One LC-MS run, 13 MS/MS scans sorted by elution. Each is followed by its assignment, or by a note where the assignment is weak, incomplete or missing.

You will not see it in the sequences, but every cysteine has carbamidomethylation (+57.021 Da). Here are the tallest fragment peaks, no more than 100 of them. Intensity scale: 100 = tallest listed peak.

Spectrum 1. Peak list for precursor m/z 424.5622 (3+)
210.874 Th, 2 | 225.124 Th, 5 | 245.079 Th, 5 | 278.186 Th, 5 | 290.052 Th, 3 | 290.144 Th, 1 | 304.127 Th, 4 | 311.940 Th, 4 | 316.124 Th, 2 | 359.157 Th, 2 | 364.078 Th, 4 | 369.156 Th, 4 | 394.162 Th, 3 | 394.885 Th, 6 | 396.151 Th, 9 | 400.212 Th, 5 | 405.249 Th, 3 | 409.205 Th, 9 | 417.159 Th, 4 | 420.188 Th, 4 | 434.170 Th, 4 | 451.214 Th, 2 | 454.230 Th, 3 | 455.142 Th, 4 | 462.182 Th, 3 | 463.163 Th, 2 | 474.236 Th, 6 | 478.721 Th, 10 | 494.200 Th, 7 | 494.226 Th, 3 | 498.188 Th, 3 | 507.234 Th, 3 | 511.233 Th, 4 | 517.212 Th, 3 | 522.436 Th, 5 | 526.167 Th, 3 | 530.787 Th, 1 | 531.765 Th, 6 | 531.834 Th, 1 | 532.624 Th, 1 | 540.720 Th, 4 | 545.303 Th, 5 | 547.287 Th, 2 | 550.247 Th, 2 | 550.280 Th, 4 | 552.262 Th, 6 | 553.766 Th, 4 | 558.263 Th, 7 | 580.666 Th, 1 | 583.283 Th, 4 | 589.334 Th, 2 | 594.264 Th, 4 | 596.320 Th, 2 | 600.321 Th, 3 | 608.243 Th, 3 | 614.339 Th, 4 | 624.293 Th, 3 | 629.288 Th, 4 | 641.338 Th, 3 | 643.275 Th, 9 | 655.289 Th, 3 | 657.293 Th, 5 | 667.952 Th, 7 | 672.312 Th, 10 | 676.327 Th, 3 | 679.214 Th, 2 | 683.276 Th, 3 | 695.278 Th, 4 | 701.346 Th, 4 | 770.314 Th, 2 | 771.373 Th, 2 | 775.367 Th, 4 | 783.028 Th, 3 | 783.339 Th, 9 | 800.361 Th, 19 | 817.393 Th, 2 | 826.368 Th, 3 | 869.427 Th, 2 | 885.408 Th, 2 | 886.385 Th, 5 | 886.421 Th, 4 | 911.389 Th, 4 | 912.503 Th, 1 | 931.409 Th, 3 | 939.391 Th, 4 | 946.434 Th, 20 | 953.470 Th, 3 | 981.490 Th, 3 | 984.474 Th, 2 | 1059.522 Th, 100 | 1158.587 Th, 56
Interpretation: LVLEQNREDR
How sure: 99%
Calculated monoisotopic mass: 1270.6630 Da
Explained peaks: 1059.522 is y8, 1158.587 is y9, 946.434 is y7, 800.361 is y6-NH3, 672.312 is y5-NH3, 409.205 is y6 2+, 558.263 is y4-NH3, 245.079 is internal ED, 817.393 is y6, 290.144 is y2

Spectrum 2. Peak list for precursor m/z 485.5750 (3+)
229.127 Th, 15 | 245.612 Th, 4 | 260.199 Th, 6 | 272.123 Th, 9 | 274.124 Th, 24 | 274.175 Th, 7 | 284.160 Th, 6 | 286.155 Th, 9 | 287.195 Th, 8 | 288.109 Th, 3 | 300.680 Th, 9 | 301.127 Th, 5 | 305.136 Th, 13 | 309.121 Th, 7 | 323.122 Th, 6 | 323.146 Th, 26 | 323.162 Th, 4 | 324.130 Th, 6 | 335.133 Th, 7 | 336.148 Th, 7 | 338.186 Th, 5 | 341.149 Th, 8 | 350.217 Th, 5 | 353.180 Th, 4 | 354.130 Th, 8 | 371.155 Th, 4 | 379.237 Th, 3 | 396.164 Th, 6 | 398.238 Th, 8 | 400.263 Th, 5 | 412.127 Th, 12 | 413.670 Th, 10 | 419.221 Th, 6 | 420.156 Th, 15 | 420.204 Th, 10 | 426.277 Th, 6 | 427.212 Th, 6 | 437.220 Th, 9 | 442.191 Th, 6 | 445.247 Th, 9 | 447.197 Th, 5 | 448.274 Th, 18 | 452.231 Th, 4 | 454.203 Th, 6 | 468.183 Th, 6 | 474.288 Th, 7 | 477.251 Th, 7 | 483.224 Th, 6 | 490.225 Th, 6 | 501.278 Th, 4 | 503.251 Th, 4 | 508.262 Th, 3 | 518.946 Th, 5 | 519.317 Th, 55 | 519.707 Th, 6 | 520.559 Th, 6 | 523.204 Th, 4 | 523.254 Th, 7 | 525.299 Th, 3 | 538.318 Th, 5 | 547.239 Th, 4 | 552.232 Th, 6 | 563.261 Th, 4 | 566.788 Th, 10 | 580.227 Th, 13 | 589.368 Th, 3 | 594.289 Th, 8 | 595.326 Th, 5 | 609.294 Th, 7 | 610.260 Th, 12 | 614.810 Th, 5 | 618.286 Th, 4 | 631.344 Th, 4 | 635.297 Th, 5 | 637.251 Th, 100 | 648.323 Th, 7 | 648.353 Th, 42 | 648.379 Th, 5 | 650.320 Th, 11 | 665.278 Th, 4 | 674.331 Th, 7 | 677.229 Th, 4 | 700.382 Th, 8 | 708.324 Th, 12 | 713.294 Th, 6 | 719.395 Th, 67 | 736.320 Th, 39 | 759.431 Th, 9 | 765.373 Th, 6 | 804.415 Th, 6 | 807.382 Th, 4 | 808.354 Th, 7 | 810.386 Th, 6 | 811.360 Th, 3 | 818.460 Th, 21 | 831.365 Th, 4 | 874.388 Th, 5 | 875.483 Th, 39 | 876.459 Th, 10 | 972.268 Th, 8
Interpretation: HANPCGVAEASTIK
How sure: 99%
Calculated monoisotopic mass: 1453.6984 Da
Explained peaks: 637.251 is b6, 719.395 is y7, 519.317 is y5, 648.353 is y6, 875.483 is y9, 736.320 is b7, 323.146 is b3, 818.460 is y8, 448.274 is y4, 305.136 is b3-H2O, 580.227 is b5, 708.324 is a7, 650.320 is y13-H2O 2+, 566.788 is y11 2+, 420.204 is b4, 272.123 is internal AEA, 552.232 is a5, 260.199 is y2, 614.810 is y12-H2O 2+

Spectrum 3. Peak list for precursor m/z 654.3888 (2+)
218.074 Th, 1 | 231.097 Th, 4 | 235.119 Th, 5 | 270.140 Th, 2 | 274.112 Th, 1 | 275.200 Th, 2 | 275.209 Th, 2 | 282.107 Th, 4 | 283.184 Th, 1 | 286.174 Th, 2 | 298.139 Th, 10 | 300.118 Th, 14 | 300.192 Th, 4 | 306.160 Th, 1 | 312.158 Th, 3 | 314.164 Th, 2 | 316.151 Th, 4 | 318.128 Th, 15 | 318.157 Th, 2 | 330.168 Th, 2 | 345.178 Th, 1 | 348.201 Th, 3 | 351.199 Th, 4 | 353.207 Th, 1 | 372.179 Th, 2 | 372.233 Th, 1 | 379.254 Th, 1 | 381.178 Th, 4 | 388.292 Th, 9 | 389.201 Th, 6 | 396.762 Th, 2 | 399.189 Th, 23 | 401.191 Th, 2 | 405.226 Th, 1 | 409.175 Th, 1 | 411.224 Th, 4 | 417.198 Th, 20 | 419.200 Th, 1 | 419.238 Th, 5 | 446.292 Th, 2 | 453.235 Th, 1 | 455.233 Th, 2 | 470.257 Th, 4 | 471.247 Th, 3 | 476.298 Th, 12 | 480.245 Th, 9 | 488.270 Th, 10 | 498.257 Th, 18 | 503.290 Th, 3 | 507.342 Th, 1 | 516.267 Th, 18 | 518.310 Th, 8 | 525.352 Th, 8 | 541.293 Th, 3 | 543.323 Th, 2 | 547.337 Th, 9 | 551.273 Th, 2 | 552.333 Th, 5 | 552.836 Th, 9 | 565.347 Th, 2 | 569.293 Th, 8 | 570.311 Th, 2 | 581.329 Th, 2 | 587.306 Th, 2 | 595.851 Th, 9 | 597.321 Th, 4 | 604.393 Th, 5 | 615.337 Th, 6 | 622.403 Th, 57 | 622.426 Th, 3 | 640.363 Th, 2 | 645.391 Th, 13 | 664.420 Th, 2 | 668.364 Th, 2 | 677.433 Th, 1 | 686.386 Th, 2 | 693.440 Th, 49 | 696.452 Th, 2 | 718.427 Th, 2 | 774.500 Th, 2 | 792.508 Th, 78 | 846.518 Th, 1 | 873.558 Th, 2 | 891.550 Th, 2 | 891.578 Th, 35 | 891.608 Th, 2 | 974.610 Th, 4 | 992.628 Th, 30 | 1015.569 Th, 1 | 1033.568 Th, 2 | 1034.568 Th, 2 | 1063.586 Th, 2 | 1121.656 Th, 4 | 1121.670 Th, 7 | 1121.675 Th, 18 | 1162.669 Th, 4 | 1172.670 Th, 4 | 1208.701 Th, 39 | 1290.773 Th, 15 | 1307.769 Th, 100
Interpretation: VSETVVAPHLKK
How sure: 99%
Calculated monoisotopic mass: 1306.7609 Da
Explained peaks: 1307.769 is p, 792.508 is y7, 622.403 is y5, 693.440 is y6, 1208.701 is y11, 891.578 is y8, 992.628 is y9, 399.189 is b4-H2O, 417.198 is b4, 516.267 is b5, 498.257 is b5-H2O, 318.128 is internal SET, 300.118 is internal SET-H2O, 476.298 is internal PHLK, 298.139 is b3-H2O, 488.270 is a5, 595.851 is y11-H2O 2+, 388.292 is y3, 525.352 is y4, 1121.670 is y10, 615.337 is b6, 389.201 is a4, 235.119 is internal PH, 419.238 is internal APHL, 552.333 is y10-H2O 2+, 597.321 is b6-H2O, 231.097 is internal ET, 316.151 is b3, 300.192 is internal TVV, 974.610 is y9-H2O, 348.201 is internal PHL, 312.158 is internal ETV-H2O, 275.209 is y2, 668.364 is b7-H2O, 581.329 is b11 2+, 1034.568 is b10 13C, 446.292 is y8 2+, 330.168 is internal ETV, 396.762 is y7 2+, 1033.568 is b10, 507.342 is y4-H2O, 405.226 is internal VAPH

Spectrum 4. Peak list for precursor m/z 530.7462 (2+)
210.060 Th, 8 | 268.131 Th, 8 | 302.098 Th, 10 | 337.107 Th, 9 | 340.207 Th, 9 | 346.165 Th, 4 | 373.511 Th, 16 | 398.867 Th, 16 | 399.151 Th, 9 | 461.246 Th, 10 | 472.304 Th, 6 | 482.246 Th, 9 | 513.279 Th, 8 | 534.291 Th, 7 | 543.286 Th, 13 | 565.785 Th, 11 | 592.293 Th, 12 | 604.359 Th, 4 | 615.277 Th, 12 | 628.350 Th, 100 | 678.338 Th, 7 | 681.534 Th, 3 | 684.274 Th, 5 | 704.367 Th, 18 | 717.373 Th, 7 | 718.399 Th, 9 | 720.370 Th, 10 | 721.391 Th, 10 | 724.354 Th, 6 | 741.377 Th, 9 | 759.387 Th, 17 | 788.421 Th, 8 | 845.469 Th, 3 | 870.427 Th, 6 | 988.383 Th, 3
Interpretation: GDEMPPGVMK
How sure: 90%
Calculated monoisotopic mass: 1059.4729 Da
Explained peaks: 628.350 is y6, 759.387 is y7, 302.098 is b3, 482.246 is internal PPGVM, 870.427 is y8-H2O, 684.274 is b7

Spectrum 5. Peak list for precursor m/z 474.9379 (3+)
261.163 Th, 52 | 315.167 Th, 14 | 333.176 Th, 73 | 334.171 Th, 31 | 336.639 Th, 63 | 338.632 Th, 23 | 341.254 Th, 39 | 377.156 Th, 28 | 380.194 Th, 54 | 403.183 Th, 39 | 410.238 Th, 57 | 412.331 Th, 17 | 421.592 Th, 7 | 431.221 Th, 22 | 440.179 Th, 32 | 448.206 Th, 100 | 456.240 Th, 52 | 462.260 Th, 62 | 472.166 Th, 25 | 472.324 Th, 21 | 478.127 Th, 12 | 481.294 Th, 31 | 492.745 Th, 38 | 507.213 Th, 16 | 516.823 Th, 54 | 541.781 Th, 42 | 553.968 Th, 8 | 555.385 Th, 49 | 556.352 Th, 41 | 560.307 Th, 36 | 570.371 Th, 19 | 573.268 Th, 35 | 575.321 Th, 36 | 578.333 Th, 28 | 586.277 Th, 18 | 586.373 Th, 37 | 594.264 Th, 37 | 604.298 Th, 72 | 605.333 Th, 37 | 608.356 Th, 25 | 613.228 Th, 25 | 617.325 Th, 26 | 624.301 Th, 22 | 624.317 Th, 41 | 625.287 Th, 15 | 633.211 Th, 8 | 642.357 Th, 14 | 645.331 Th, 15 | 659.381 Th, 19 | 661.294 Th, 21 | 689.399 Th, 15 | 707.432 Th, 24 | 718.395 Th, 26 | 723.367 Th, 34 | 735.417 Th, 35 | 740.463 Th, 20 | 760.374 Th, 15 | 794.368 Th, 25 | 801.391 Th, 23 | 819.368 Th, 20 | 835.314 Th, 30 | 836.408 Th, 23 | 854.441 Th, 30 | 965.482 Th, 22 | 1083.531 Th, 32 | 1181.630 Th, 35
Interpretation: KIVVEHLGVDADK
How sure: 99%
Calculated monoisotopic mass: 1421.7878 Da
Explained peaks: 448.206 is y4, 333.176 is y3, 604.298 is y6, 380.194 is internal EHL, 541.781 is y10 2+, 341.254 is b3, 1181.630 is y11, 854.441 is y8, 965.482 is y9-H2O, 689.399 is b6-NH3, 315.167 is y3-H2O

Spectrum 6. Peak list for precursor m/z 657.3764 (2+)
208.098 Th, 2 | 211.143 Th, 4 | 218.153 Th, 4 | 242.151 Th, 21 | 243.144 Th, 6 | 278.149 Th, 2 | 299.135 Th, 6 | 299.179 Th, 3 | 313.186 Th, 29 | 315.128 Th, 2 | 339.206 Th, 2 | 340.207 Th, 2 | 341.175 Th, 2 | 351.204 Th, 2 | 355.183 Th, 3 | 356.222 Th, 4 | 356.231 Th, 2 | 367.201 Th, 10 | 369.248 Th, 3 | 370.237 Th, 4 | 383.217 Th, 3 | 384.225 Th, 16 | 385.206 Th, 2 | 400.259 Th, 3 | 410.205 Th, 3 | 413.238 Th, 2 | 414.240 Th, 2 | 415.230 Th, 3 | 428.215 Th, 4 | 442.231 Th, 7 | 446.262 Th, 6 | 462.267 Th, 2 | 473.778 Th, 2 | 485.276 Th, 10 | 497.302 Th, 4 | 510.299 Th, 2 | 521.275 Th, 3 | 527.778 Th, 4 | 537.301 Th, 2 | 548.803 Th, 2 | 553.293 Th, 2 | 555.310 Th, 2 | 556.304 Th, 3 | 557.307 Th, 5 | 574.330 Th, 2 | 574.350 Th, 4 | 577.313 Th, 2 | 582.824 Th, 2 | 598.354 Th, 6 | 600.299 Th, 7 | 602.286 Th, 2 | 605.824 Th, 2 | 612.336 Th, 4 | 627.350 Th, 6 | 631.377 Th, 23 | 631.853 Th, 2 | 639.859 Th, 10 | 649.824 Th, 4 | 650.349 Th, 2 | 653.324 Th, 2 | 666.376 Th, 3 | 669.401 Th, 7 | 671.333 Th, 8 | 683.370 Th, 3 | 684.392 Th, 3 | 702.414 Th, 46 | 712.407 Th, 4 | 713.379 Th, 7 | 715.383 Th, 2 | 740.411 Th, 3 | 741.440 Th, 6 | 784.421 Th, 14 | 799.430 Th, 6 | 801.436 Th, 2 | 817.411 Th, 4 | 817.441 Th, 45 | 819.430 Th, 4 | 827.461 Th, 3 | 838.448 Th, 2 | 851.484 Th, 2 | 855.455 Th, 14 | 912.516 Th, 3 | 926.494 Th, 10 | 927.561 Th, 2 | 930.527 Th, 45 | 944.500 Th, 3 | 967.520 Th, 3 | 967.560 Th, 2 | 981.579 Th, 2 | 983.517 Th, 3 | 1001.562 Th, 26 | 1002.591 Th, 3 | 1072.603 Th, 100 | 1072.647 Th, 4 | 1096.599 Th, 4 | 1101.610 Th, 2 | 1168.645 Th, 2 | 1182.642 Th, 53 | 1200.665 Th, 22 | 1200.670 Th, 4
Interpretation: IQAAIDAGKLDAK
How sure: 99%
Calculated monoisotopic mass: 1312.7351 Da
Explained peaks: 1072.603 is y11, 1182.642 is y12-H2O, 702.414 is y7, 930.527 is y9, 817.441 is y8, 313.186 is b3, 1001.562 is y10, 631.377 is y6, 1200.665 is y12, 242.151 is b2, 384.225 is b4, 367.201 is b4-NH3, 799.430 is y8-H2O, 446.262 is y4, 1096.599 is b11, 218.153 is y2, 612.336 is b6, 497.302 is b5, 574.350 is y5, 683.370 is b7, 912.516 is y9-H2O, 548.803 is b11 2+, 356.231 is a4, 981.579 is b10

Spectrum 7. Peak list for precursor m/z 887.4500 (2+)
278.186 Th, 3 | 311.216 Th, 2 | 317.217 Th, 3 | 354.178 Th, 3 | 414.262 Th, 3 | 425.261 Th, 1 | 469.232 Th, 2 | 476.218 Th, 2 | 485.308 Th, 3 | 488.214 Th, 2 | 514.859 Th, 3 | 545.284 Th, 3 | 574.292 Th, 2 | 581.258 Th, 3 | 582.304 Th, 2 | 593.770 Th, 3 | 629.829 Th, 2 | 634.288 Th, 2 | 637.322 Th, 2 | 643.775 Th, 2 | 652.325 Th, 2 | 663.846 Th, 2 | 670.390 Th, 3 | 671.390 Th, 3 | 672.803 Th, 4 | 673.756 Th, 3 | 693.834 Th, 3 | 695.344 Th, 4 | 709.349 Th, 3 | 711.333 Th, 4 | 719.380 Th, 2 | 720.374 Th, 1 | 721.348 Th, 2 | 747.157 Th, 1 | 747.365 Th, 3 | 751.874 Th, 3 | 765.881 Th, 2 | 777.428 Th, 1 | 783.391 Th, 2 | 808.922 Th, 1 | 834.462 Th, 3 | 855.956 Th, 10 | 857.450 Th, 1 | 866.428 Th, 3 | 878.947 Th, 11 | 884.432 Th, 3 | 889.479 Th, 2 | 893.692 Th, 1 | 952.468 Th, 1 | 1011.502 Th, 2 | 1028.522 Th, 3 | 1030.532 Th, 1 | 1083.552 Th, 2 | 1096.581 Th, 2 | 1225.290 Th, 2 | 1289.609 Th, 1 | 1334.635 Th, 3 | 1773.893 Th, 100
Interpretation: GTLLGSM[Oxidation]AHGYANPAAVK
How sure: 90%
Calculated monoisotopic mass: 1772.8880 Da
Explained peaks: 1773.893 is p, 878.947 is p-NH3 2+, 695.344 is y14 2+, 866.428 is b9-H2O, 317.217 is y3, 751.874 is y15 2+, 485.308 is y5, 670.390 is y7, 747.365 is b8, 884.432 is b9, 693.834 is b14 2+, 719.380 is a8, 1289.609 is b13

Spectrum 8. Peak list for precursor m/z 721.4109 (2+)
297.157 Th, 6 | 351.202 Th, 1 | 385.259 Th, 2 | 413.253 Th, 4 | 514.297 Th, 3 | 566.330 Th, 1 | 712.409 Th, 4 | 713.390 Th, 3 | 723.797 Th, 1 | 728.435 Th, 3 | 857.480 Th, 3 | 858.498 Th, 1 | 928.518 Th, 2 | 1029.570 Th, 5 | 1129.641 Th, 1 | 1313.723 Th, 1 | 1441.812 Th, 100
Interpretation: KANVTAEAIQAAVR
How sure: 90%
Calculated monoisotopic mass: 1440.8049 Da
Explained peaks: 1441.812 is p, 297.157 is b3-NH3, 1029.570 is y10, 413.253 is b4, 712.409 is p-H2O 2+, 728.435 is y7, 857.480 is y8, 514.297 is b5, 928.518 is y9, 1313.723 is y13

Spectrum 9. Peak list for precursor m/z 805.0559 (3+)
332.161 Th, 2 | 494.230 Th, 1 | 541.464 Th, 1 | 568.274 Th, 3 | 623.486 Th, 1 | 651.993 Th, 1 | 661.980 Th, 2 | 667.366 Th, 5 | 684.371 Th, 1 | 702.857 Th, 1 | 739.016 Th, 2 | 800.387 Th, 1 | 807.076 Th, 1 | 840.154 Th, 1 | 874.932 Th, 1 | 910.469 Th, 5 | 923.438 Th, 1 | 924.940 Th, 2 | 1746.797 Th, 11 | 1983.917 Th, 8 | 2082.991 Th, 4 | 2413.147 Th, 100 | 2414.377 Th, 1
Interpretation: SLMVHVGGDNYSDKPEPLGGGGAR
How sure: 60%
Alternatives: other (40%)
Explained peaks: 2413.147 is p, 1746.797 is y18, 910.469 is y10, 667.366 is b6, 332.161 is b3, 684.371 is y8, 923.438 is y19 2+

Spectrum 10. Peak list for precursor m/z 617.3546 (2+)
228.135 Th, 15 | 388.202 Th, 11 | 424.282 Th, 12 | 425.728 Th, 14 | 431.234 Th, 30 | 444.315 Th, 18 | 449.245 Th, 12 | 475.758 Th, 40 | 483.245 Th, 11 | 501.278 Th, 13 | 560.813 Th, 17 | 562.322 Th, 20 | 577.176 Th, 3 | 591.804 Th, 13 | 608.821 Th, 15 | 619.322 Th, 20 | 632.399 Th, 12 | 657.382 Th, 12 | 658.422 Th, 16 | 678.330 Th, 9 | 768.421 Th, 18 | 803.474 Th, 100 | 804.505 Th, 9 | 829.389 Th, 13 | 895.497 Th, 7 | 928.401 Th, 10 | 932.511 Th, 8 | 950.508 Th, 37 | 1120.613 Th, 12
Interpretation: IGIM[Oxidation]PGNIFKK
How sure: 90%
Calculated monoisotopic mass: 1232.6951 Da
Explained peaks: 803.474 is y7, 475.758 is y8 2+, 950.508 is y8, 431.234 is b4, 560.813 is y10 2+, 228.135 is internal NI, 1120.613 is y10, 895.497 is b9-CH4SO

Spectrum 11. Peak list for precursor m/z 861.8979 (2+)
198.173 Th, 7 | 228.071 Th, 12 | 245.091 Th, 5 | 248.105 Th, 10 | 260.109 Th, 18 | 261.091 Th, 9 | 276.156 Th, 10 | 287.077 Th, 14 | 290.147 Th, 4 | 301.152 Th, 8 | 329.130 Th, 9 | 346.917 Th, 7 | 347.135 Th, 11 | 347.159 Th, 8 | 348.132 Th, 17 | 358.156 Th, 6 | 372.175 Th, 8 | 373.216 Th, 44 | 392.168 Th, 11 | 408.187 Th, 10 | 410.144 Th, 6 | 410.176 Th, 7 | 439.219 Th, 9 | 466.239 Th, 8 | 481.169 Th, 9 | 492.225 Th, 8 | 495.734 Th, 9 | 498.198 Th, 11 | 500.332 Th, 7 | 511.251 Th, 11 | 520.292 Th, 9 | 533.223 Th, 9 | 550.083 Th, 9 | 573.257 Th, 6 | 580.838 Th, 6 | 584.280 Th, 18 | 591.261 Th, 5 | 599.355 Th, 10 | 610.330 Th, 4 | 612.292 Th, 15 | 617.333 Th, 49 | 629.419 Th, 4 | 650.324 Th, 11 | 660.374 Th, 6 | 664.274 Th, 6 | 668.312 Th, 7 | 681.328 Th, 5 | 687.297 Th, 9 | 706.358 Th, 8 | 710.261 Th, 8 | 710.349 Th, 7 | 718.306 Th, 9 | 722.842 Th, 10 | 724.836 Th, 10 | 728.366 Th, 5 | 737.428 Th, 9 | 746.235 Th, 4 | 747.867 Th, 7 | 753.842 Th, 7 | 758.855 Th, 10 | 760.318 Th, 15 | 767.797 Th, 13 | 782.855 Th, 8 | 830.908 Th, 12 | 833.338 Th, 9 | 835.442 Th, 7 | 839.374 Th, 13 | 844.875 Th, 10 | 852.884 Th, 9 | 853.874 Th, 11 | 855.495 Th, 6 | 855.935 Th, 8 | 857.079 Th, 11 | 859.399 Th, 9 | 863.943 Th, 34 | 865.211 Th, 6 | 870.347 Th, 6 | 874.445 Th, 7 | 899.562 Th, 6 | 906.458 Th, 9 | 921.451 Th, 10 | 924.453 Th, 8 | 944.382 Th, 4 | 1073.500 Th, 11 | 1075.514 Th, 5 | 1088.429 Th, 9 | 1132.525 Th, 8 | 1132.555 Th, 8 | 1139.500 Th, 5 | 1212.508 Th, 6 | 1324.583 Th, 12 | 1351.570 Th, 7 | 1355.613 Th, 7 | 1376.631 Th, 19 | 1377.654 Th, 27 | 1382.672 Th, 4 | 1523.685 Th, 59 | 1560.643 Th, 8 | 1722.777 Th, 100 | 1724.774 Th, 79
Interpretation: AQM[Oxidation]PFGSNEQPFPEK
How sure: 99%
Calculated monoisotopic mass: 1721.7719 Da
Explained peaks: 1722.777 is p, 1523.685 is y13, 617.333 is y5, 373.216 is y3, 1376.631 is y12, 584.280 is b6-CH4SO, 347.135 is b3, 276.156 is y2, 329.130 is b3-H2O, 852.884 is p-H2O 2+, 1088.429 is b10-H2O, 1132.525 is y10, 874.445 is y7, 753.842 is y13-NH3 2+, 573.257 is b5-H2O, 591.261 is b5, 728.366 is y6-NH3, 1075.514 is y9

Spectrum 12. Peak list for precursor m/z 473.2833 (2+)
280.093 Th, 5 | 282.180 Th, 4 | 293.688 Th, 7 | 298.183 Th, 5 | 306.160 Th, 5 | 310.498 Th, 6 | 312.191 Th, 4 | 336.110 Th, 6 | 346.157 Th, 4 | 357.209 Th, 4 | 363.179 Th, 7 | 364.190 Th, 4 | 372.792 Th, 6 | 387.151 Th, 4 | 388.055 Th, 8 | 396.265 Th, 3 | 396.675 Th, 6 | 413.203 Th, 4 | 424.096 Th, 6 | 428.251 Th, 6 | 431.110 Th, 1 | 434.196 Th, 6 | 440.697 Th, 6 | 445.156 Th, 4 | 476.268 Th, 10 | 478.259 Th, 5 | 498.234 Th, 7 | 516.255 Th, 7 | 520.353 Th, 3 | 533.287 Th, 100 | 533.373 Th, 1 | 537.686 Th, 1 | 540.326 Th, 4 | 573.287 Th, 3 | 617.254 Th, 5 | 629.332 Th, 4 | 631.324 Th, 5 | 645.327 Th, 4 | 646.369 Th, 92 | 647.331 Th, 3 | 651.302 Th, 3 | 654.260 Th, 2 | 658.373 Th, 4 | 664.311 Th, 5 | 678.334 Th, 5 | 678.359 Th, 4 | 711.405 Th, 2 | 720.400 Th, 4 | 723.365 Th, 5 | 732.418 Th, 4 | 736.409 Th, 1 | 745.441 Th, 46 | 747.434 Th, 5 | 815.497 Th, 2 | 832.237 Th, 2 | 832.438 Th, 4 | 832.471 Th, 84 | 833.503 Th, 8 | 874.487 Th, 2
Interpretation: ISVIGIGMR
How sure: 99%
Calculated monoisotopic mass: 944.5477 Da
Explained peaks: 533.287 is y5, 646.369 is y6, 832.471 is y8, 745.441 is y7, 476.268 is y4, 516.255 is y5-NH3, 363.179 is y3, 306.160 is y2, 282.180 is b3-H2O, 346.157 is y3-NH3

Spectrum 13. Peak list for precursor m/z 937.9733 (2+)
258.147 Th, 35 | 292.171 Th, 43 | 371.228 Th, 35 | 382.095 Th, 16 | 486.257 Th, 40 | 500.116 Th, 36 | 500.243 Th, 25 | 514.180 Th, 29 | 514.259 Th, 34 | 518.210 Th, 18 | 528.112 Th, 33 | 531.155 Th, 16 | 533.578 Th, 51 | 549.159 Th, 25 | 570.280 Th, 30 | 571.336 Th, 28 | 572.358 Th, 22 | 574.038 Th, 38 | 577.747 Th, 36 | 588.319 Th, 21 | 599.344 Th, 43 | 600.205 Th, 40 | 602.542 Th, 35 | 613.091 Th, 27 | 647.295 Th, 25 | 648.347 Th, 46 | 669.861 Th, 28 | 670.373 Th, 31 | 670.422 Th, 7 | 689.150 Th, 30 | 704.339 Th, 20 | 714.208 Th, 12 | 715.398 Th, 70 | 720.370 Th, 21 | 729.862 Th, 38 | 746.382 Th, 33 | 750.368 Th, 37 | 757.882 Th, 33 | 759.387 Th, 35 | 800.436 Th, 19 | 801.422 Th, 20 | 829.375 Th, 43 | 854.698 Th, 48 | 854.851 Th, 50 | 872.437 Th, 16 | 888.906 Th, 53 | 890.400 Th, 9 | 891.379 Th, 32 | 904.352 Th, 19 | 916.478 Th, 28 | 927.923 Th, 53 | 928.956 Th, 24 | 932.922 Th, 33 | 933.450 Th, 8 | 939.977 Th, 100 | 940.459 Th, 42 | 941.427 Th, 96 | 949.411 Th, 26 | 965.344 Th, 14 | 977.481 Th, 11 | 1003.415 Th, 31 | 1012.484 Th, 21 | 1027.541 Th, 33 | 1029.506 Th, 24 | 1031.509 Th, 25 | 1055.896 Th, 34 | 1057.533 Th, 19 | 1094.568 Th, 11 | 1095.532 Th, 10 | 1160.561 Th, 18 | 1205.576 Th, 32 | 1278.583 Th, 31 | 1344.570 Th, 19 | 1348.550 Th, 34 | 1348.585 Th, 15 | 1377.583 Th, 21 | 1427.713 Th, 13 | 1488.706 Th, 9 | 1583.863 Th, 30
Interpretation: KELDIAETEMPGLMAAR
How sure: 99%
Calculated monoisotopic mass: 1873.9278 Da
Explained peaks: 715.398 is y7, 599.344 is b5, 486.257 is b4, 258.147 is b2, 371.228 is b3, 1205.576 is y11, 670.373 is b6, 928.956 is p-H2O 2+, 1029.506 is b9, 1012.484 is b9-NH3, 1160.561 is b10, 1427.713 is b13

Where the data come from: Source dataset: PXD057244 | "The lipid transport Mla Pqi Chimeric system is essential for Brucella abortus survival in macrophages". The specimen is from Brucella abortus. Experimental condition: material: cell lysate; extract: Strep-tag affinity pull-down of MpcA (MagStrep XT beads). The digestion used trypsin. Mass spectrometer used: timsTOF Pro.